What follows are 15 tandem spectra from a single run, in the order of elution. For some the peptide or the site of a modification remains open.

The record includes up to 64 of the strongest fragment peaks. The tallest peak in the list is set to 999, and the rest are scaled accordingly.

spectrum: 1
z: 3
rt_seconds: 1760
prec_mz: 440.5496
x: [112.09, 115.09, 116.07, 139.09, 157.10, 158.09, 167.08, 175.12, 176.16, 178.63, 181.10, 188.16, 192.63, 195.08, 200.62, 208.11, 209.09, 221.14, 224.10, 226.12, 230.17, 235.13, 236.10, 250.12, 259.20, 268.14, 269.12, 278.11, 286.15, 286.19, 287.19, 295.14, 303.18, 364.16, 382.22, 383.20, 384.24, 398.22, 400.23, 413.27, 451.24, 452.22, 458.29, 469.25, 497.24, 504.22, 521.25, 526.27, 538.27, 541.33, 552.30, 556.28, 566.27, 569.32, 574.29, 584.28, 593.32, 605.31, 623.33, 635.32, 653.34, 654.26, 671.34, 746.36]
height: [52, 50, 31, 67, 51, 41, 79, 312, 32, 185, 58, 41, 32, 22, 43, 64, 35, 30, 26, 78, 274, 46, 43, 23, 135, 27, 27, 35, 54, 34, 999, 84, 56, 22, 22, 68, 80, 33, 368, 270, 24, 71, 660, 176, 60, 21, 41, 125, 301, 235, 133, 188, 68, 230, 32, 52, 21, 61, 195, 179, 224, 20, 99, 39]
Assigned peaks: y1 +R (175.12), y2 +Q (303.18), y3 +P (400.23), y3^2 (200.62), y5 +SS(ph) (654.26), b1 +(tmt)-G (287.19), b2 +P (384.24), b4 +GQ (569.32), y1-NH3 (158.09), y2-NH3 (286.15), y3-H2O (382.22), y3-NH3 (383.20), y4-H3PO4 (469.25), y4-H3PO4^2 (235.13), y5-H3PO4 (556.28), y6-H3PO4 (653.34), b4-NH3 (552.30), a1 (259.20), a3 (413.27), a4 (541.33), internal QP (226.12), imm. R-NH3 (112.09), intact tag (230.17)
Suggested sequence: (tmt)-GPGQPSS(ph)PQR - near certain, 98%

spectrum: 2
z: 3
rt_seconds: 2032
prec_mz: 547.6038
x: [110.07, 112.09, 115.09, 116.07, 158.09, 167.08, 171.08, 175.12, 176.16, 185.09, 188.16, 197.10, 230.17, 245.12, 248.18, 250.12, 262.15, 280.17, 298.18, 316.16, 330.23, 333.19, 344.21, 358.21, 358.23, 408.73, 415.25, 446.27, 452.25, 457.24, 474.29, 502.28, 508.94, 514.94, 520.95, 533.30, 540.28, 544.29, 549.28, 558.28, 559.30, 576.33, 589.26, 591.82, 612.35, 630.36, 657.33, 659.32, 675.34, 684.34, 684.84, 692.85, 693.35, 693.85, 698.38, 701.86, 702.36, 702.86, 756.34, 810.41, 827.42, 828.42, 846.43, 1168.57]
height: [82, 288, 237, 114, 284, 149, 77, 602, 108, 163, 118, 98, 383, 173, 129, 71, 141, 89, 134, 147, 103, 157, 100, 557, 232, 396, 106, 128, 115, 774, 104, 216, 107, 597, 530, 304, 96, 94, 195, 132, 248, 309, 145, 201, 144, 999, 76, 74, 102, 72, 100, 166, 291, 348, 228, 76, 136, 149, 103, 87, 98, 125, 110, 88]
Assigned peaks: y1 +R (175.12), y2 +S (262.15), y3 +A (333.19), y4 +L (446.27), y5 +S (533.30), y6 +P (630.36), b1 +(tmt)-Q (358.23), b2 +G (415.25), b3 +S (502.28), b4 +G (559.30), b5^2 +R (358.21), y1-NH3 (158.09), y2-NH3 (245.12), y3-NH3 (316.16), y6-H2O (612.35), y8-H3PO4 (828.42), b5-NH3 (698.38), b6-NH3 (827.42), b7-H3PO4^2 (457.24), b9-H3PO4^2 (549.28), b9-H2O^2 (589.26), a1 (330.23), a3 (474.29), parent-H3PO4^3 (514.94), internal PS-H2O (167.08), internal PS (185.09), internal PSL-H2O (280.17), internal PSL (298.18), imm. R-NH3 (112.09), intact tag (230.17)
Suggested sequence: (tmt)-QGSGRES(ph)PSLASR - near certain, 99%

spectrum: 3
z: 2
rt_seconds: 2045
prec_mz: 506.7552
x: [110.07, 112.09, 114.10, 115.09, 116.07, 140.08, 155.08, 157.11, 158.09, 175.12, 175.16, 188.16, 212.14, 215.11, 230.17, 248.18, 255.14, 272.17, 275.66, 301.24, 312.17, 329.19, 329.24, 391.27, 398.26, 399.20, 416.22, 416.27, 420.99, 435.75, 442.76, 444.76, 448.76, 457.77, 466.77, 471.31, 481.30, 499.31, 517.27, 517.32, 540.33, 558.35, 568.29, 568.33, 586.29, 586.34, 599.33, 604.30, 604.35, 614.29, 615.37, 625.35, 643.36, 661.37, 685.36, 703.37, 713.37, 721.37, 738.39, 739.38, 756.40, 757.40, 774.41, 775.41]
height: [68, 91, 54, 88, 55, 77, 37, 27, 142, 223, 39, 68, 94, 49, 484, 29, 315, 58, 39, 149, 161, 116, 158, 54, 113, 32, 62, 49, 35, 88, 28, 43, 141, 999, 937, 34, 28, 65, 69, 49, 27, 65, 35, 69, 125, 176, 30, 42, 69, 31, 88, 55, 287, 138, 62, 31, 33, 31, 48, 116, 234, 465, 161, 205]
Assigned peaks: y1 +R (175.12), y2 +P (272.17), y3 +G (329.19), y4 +S (416.22), y5 +T (517.27), b1 +(tmt)-V (329.24), y1-H2O (157.11), y1-NH3 (158.09), y2-NH3 (255.14), y3-NH3 (312.17), y4-NH3 (399.20), y6-H3PO4 (586.29), b2-H3PO4 (398.26), b3-H3PO4 (499.31), b4-H3PO4 (586.34), b5-H3PO4 (643.36), a1 (301.24), parent-H3PO4^2 (457.77), internal GP (155.08), imm. R-NH3 (112.09), intact tag (230.17)
Suggested sequence: (tmt)-VS(ph)TSGPR - likely, 80% / (tmt)-VST(ph)SGPR - long shot, 15%
These differ only in where the modification sits.

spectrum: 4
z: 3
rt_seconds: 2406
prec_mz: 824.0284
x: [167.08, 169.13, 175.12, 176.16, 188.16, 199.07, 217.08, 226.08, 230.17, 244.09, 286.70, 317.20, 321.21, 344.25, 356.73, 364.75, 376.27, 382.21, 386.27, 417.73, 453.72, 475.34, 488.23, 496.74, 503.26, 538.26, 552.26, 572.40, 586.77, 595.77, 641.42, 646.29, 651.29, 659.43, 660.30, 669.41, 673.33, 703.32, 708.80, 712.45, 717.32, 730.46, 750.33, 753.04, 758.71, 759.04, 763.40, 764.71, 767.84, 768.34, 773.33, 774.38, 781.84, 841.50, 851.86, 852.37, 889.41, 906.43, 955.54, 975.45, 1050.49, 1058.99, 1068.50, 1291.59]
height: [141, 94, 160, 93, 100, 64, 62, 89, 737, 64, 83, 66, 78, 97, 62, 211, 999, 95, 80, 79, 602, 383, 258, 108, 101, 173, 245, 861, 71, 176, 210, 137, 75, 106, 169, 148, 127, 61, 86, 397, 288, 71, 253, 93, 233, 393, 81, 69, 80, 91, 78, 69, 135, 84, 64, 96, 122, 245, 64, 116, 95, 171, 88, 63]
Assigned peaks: y1 +K(tmt) (376.27), y2 +V (475.34), y3 +P (572.40), y3^2 (286.70), b1 +(tmt)-R (386.27), b6 (906.43), b6^2 (453.72), y4-H3PO4 (641.42), y4-H3PO4^2 (321.21), y5-H3PO4 (712.45), y5-H3PO4^2 (356.73), y6-H3PO4 (841.50), y7-H3PO4 (955.54), b4-NH3 (673.33), b5-NH3 (774.38), b6-NH3 (889.41), b7-H3PO4 (975.45), b7-H3PO4^2 (488.23), b8-H3PO4^2 (552.26), b9-H3PO4^2 (595.77), b10-H3PO4^2 (660.30), b11-H3PO4^2 (717.32), b12-H3PO4^2 (781.84), internal TD-H2O (199.07), internal TD (217.08), internal EN-H2O (226.08), internal EN (244.09), intact tag (230.17)
Suggested sequence: (tmt)-RSC(cam)GTDS(ph)QSENEAS(ph)PVK(tmt) - near certain, 98%

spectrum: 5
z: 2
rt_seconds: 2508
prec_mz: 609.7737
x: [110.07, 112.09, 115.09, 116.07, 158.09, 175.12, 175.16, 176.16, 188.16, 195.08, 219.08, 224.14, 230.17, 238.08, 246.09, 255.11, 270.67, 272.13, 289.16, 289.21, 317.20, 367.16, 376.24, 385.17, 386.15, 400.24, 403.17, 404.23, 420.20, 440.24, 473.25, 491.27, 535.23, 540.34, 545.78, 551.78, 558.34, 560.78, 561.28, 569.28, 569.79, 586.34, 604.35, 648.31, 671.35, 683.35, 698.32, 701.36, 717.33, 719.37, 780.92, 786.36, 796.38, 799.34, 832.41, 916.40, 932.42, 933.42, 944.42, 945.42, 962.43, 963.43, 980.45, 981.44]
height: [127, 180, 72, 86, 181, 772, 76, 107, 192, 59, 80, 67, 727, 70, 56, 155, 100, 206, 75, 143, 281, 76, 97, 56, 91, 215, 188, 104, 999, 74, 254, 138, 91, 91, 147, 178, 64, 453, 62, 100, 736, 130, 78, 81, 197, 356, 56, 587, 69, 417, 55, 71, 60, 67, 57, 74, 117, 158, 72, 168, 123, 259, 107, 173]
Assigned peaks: y1 +R (175.12), y2 +N (289.16), y3 +M (420.20), y4 +D (535.23), y5 +L (648.31), b1 +(tmt)-S (317.20), b2 +S (404.23), b5 +S(ph)LD (799.34), y1-NH3 (158.09), y2-NH3 (272.13), y3-NH3 (403.17), y6-H3PO4 (717.33), b3-H3PO4 (473.25), b4-H3PO4 (586.34), b5-H3PO4 (701.36), b6-H3PO4 (832.41), a1 (289.21), a2 (376.24), parent-H3PO4^2 (560.78), internal MN (246.09), imm. R-NH3 (112.09), intact tag (230.17)
Suggested sequence: (tmt)-SSS(ph)LDMNR - near certain, 98%

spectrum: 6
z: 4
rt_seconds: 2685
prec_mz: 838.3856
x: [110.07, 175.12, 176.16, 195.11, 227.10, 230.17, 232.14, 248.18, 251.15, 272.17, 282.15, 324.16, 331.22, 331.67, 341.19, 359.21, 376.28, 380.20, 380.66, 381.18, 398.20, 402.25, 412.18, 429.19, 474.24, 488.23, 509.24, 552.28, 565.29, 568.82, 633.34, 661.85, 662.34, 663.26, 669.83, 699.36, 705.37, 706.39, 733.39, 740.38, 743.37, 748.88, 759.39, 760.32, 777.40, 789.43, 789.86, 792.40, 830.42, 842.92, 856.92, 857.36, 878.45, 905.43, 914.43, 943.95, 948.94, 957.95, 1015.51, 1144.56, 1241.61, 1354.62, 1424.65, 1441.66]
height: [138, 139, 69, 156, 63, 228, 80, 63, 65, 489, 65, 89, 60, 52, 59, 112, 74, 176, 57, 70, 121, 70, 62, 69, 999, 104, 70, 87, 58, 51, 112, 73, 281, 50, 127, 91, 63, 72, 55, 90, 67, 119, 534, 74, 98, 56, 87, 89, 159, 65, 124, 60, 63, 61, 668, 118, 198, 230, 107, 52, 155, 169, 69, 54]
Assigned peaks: y1 +R (175.12), y2 +P (272.17), y5 +SHS(ph) (663.26), y6 +P (760.32), y6^2 (380.66), y7 +P (857.36), y7^2 (429.19), b1 +(tmt)-E (359.21), b2 +D (474.24), b4 +PQ (699.36), b8^2 (568.82), b9^2 +E (633.34), b10^2 +G (661.85), b11^2 +S (705.37), b12^2 +S (748.88), b13^2 +S (792.40), b14^2 +E (856.92), b15^2 +D (914.43), b16^2 +S (957.95), y3-H3PO4 (341.19), y5-H3PO4 (565.29), y6-H3PO4 (662.34), y6-H3PO4^2 (331.67), y7-H3PO4 (759.39), y7-H3PO4^2 (380.20), y8-H3PO4 (830.42), y10-H3PO4 (1015.51), y11-H3PO4 (1144.56), y12-H3PO4 (1241.61), y13-H3PO4^2 (669.83), b15-H2O^2 (905.43), b16-H2O^2 (948.94), a1 (331.22), internal PP (195.11), internal PE (227.10), internal SPP (282.15), internal PPE (324.16), internal PPEG (381.18), internal DPQA (412.18), internal PPEGQ (509.24), imm. H (110.07), intact tag (230.17)
Suggested sequence: (tmt)-EDPQARPLEGSSSEDSPPEGQAPPSHS(ph)PR - very likely, 95%

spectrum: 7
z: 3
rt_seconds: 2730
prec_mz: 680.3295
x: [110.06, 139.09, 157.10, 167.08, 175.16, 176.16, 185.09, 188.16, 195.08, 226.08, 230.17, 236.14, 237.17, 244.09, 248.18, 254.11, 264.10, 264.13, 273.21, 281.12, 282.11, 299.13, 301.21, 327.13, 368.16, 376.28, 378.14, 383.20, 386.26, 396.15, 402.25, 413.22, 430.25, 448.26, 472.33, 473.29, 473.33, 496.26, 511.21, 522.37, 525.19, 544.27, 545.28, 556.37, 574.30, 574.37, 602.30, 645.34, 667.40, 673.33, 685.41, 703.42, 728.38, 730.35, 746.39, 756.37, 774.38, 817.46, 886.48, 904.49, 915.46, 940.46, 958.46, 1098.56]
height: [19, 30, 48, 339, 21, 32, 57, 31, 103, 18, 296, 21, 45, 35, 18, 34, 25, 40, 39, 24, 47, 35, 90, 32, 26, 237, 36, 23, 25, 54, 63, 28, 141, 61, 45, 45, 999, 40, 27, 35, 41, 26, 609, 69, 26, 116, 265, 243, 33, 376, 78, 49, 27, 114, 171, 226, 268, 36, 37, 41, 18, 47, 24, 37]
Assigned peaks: y1 +K(tmt) (376.28), y2 +P (473.33), y2^2 (237.17), y3 +T (574.37), y4 +E (703.42), y5 +N (817.46), y6 +S (904.49), b1 +(tmt)-A (301.21), b2 +E (430.25), b3 +D (545.28), b4 +G (602.30), b5 +A (673.33), b6 +T (774.38), y3-H2O (556.37), y4-H2O (685.41), y6-H2O (886.48), b6-H2O (756.37), b8-H3PO4 (940.46), a1 (273.21), a2 (402.25), a4 (574.30), a5 (645.34), a6 (746.39), internal PS-CO (157.10), internal PS-H2O (167.08), internal PS (185.09), internal NE-H2O (226.08), internal NE (244.09), internal PSN-H2O (281.12), internal PSN (299.13), intact tag (230.17)
Suggested sequence: (tmt)-AEDGATPS(ph)PSNETPK(tmt) - toss-up, 60% / (tmt)-AEDGAT(ph)PSPSNETPK(tmt) - long shot, 30% / (tmt)-AEDGATPSPS(ph)NETPK(tmt) - long shot, 10%
These differ only in where the modification sits.

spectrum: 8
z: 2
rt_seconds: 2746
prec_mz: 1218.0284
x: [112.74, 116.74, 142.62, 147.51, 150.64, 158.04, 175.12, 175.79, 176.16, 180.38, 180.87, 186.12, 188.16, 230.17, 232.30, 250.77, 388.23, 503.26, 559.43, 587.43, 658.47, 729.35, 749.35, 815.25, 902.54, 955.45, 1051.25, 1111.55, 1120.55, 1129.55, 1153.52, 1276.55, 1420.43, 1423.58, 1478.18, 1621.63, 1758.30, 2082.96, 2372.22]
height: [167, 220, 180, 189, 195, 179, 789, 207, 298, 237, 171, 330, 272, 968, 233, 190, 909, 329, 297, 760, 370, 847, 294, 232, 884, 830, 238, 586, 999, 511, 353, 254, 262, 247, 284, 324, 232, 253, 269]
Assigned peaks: y1 +R (175.12), y3 +NV (388.23), y4 +D (503.26), y6 +PE (729.35), y8 +PE (955.45), b1 +(tmt)-K(tmt) (587.43), b2 +A (658.47), b4 +ED (902.54), y10-H3PO4 (1153.52), a1 (559.43), intact tag (230.17)
Suggested sequence: (tmt)-K(tmt)AEDS(ph)DS(ph)EPEPEDNVR - near certain, 99%

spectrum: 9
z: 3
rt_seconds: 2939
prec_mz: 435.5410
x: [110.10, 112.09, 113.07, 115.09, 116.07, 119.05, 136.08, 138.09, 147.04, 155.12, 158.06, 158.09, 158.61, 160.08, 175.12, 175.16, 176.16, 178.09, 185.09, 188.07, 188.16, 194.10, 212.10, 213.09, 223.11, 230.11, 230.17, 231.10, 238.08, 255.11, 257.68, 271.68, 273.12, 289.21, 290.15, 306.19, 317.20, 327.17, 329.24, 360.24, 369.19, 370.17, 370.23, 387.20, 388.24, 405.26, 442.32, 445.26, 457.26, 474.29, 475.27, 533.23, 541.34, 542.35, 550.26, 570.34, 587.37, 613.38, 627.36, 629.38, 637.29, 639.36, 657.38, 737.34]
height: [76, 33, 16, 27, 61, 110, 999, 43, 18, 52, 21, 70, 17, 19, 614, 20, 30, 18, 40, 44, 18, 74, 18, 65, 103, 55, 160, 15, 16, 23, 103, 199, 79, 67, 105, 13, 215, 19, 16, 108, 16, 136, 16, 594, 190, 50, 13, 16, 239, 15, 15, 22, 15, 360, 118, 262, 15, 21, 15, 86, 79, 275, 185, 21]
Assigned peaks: y1 +R (175.12), y2 +D (290.15), y3 +P (387.20), y3^2 (194.10), y4 +Y (550.26), y5 +S (637.29), b1 +(tmt)-S (317.20), b2 +A (388.24), y1-NH3 (158.09), y2-NH3 (273.12), y3-H2O (369.19), y3-NH3 (370.17), y4-NH3 (533.23), b2-H2O (370.23), b3-H3PO4 (457.26), b4-H3PO4 (570.34), b5-H3PO4 (657.38), b5-H2O (737.34), a1 (289.21), a2 (360.24), internal PD-CO (185.09), internal PD (213.09), imm. R-NH3 (112.09), imm. Y (136.08), intact tag (230.17)
Suggested sequence: (tmt)-SAS(ph)LSYPDR - very likely, 90% / (tmt)-SASLS(ph)YPDR - long shot, 5%
These differ only in where the modification sits.

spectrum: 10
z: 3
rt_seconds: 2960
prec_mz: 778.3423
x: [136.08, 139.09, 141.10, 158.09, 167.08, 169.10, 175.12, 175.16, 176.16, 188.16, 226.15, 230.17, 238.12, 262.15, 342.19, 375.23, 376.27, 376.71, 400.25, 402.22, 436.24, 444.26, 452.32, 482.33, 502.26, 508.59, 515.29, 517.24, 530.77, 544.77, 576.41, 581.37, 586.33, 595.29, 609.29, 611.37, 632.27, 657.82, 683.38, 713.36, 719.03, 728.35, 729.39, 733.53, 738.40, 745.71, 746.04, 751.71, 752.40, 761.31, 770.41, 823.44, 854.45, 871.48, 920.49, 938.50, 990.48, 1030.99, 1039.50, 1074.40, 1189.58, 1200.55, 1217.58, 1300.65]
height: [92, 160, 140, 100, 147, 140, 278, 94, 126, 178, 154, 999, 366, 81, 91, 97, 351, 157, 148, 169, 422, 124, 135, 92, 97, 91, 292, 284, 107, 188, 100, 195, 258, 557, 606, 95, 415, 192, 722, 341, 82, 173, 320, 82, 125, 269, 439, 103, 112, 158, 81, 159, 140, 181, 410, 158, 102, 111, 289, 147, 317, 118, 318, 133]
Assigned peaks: y1 +R (175.12), y2 +S (262.15), y3 +I (375.23), b5 (871.48), b5^2 (436.24), b7^2 +C(cam)G (544.77), b8 +E (1217.58), b8^2 (609.29), b9^2 +P (657.82), y1-NH3 (158.09), y4-H3PO4 (444.26), y5-H3PO4 (515.29), y6-H3PO4 (586.33), y7-H3PO4 (683.38), y7-H3PO4^2 (342.19), b2-NH3 (482.33), b3-NH3 (611.37), b5-NH3 (854.45), b8-NH3 (1200.55), a8 (1189.58), intact tag (230.17)
Suggested sequence: (tmt)-LREQDC(cam)GEPAS(ph)PAAS(ph)ISR - near certain, 98%

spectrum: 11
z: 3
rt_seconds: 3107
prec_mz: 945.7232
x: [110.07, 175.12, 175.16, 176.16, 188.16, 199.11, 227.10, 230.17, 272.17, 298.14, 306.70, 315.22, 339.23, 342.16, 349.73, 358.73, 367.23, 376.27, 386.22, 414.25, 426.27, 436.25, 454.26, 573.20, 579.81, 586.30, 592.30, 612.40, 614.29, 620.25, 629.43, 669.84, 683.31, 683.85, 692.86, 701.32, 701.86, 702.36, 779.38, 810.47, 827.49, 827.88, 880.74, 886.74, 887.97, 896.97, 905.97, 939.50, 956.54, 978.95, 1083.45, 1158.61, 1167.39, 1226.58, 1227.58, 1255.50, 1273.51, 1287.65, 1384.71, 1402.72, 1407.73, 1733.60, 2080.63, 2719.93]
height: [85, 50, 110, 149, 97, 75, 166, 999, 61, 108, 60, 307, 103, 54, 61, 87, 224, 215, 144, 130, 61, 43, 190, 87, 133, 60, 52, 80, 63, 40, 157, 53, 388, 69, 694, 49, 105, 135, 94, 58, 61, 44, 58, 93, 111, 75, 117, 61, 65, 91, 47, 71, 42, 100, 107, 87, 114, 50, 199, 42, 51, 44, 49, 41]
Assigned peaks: y1 +K(tmt) (376.27), y3 +PR (629.43), y3^2 (315.22), b1 +(tmt)-H (367.23), b2 +S (454.26), b3 +C(cam) (614.29), y3-NH3 (612.40), y3-NH3^2 (306.70), y4-H3PO4^2 (349.73), y5-H3PO4 (827.49), y5-H3PO4^2 (414.25), y6-H3PO4 (956.54), y8-H3PO4 (1158.61), y8-H3PO4^2 (579.81), y9-H3PO4 (1287.65), y10-H3PO4 (1384.71), y10-H3PO4^2 (692.86), y16-H3PO4^2 (978.95), b2-H2O (436.25), b4-H3PO4 (683.31), b4-H3PO4^2 (342.16), b8-H3PO4 (1083.45), b10-H3PO4 (1255.50), a1 (339.23), a2 (426.27), a3 (586.30), internal PE-CO (199.11), internal PE (227.10), internal PEA (298.14), internal PMGDGD (573.20), imm. H (110.07), intact tag (230.17)
Suggested sequence: (tmt)-HSC(cam)S(ph)PMGDGDPEAMEES(ph)PRK(tmt) - near certain, 99%

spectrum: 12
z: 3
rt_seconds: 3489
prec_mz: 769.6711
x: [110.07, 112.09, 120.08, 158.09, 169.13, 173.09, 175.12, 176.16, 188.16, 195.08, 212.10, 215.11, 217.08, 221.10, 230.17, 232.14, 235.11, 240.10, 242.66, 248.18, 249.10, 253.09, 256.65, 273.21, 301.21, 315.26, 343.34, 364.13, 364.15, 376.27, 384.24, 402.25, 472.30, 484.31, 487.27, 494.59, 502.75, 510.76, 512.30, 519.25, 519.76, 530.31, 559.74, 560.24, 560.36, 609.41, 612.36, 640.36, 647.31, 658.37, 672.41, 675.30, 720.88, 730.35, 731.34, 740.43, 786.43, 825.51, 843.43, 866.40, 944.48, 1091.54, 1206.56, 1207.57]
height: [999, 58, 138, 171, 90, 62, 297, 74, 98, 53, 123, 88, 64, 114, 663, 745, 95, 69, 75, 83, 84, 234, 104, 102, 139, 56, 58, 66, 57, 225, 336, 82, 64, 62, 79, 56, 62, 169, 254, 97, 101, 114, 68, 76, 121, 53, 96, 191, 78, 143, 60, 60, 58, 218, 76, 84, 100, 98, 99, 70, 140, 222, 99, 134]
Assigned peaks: y1 +R (175.12), y2 +G (232.14), y5 +TAD (519.25), y6 +Q (647.31), b1 +(tmt)-A (301.21), b5 (866.40), b7^2 +HD (559.74), y1-NH3 (158.09), y2-NH3 (215.11), y7-H3PO4 (730.35), y8-H3PO4 (843.43), y9-H3PO4 (944.48), y10-H3PO4 (1091.54), y11-H3PO4 (1206.56), b2-H3PO4 (384.24), b3-H3PO4 (512.30), b4-H3PO4 (640.36), b7-H3PO4^2 (510.76), b10-H2O^2 (731.34), a1 (273.21), internal TA (173.09), internal HD (253.09), internal DFT (364.15), imm. H (110.07), imm. R-NH3 (112.09), imm. F (120.08), intact tag (230.17), b7^2 isotope (560.24), y11-H3PO4 isotope (1207.57)
Suggested sequence: (tmt)-AT(ph)QQQHDFTLT(ph)QTADGR - very likely, 95%

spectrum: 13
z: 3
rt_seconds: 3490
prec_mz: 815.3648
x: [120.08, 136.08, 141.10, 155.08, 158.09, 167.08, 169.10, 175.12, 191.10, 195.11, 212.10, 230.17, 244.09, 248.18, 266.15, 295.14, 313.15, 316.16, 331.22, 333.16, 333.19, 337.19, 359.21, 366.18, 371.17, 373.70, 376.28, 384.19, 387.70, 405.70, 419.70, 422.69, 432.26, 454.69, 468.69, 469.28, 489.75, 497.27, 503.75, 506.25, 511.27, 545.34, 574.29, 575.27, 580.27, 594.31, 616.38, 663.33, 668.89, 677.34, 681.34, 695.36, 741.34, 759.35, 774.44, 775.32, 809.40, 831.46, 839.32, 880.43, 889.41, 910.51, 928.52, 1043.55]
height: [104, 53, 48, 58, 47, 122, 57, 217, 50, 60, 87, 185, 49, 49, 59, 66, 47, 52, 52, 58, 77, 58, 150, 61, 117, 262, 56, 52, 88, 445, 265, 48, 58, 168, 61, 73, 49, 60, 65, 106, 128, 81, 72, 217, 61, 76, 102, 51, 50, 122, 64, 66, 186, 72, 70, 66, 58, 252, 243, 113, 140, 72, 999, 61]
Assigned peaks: y1 +R (175.12), y3 +SA (333.19), y4 +V (432.26), y5 +L (545.34), y6 +A (616.38), y8 +GT (774.44), y9 +G (831.46), y10 +P (928.52), y11 +D (1043.55), b1 +(tmt)-E (359.21), b2 +M(ox) (506.25), y1-NH3 (158.09), y3-NH3 (316.16), y10-H2O (910.51), b3-H3PO4 (575.27), b5-H3PO4 (839.32), a1 (331.22), internal PGG (212.10), internal PPA (266.15), internal PGGT (313.15), internal PPAA (337.19), internal PGGTA (384.19), internal PGGTAL (497.27), internal PPAAQD (580.27), intact tag (230.17)
Suggested sequence: (tmt)-EM(ox)S(ph)PS(ph)PPAAQDPGGTALVSAR - near certain, 99%

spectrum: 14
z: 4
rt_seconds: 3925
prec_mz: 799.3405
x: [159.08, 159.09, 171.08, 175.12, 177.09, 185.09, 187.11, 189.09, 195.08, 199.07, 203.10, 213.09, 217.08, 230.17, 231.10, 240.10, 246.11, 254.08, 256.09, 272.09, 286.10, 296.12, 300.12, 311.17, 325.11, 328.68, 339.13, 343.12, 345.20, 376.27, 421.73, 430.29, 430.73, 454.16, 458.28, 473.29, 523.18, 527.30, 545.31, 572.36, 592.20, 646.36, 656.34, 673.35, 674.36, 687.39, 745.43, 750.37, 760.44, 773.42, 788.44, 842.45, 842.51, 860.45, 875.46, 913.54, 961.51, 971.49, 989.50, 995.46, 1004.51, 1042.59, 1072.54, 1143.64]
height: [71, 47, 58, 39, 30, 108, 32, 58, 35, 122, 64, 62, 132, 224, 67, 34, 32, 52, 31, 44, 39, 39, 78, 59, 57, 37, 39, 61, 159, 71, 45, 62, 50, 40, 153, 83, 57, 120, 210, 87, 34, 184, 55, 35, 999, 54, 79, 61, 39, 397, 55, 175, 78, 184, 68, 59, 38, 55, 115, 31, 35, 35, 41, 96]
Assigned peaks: -
Suggested sequence: no confident match

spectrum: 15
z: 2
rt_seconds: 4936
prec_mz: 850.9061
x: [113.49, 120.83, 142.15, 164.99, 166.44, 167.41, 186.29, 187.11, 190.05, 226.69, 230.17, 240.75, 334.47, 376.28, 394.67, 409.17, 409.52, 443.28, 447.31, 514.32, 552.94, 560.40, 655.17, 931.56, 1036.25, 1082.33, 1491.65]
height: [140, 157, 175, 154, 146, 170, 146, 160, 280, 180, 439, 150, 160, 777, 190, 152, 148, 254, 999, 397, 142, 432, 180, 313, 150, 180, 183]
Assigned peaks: y1 +K(tmt) (376.28), y2 +A (447.31), y3 +L (560.40), y6 +EEL (931.56), b1 +(ac)-M(ox) (190.05), intact tag (230.17)
Suggested sequence: (ac)-M(ox)EGQS(ph)VEELLAK(tmt) - very likely, 90%

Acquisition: The material is from Homo sapiens. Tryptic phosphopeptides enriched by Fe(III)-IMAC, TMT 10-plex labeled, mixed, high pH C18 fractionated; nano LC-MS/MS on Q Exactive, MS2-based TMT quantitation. Proteins were cut into peptides with trypsin. The experiment used Q Exactive as its mass spectrometer.